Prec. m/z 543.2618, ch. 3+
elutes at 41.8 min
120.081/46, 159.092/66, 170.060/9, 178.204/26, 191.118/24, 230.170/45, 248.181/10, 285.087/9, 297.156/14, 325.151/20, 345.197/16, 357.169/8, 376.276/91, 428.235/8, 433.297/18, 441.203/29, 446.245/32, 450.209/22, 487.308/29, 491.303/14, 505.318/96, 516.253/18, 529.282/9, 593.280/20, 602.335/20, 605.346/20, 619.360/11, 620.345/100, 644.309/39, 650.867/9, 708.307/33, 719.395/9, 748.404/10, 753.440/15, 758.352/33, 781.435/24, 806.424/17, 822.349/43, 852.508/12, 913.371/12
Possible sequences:
  [TMT6plex]-DTM[Oxidation]DNWDEK[TMT6plex] [99%]
Formula: C63[13C]8H108N14[15N]2O25S
Mass error: +2.1 ppm
Intensity explained: 64%
Cleavages seen: 8 of 8
Protein's organism: Mus musculus
Precursor neutral mass: 1626.764 Da
Fragment assignments:
  159.09 W immonium
  230.17 cleaved tag
  345.20 b1+
  376.28 y1+
  428.24 b2-H2O+
  446.25 b2+
  487.31 y2-H2O+
  505.32 y2+
  529.28 b3-CH4SO+
  593.28 b3+
  602.34 y3-H2O+
  620.35 y3+
  644.31 b4-CH4SO+
  708.31 b4+
  758.35 b5-CH4SO+
  806.42 y4+
  822.35 b5+

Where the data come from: This sample is of Mus musculus origin. Conditions of this sample: run type: fraction series; material: liver; genotype: Hlcs floxed; time: 24 h fasted; tmt mix: eGFP-injected control and iCre-injected Hlcs liver knockout; fraction: 9. Digestion protease: trypsin. Instrument used: Orbitrap Fusion Lumos. Fragmentation used: HCD.